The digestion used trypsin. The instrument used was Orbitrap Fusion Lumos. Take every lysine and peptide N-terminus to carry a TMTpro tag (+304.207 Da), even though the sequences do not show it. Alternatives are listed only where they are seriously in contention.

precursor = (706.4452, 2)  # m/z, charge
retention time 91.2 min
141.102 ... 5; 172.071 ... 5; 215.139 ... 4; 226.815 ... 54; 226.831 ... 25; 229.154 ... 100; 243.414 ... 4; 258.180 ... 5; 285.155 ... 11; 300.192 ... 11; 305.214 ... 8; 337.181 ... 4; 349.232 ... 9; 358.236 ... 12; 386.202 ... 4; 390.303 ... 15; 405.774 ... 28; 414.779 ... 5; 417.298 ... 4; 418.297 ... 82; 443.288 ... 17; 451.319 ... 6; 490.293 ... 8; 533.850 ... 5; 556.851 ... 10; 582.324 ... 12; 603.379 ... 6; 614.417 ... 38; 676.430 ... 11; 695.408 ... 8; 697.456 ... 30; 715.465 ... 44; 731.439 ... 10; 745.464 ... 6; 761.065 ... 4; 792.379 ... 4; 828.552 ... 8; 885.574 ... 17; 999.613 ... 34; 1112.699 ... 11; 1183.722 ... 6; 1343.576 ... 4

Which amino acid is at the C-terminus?
Leucine or isoleucine (L/I).

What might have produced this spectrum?
IPVTLGNIAPL
Est. probability: 0.99
Other candidates: nothing close

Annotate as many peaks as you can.
  172.071 internal GN
  215.139 internal TL
  229.154 y2
  285.155 internal LGN
  300.192 y3
  305.214 cleaved tag
  386.202 internal TLGN
  390.303 a1
  418.297 b1
  582.324 internal PVTLGN
  614.417 b3
  697.456 b4-H2O
  715.465 b4
  828.552 b5
  885.574 b6
  999.613 b7
  1112.699 b8
  1183.722 b9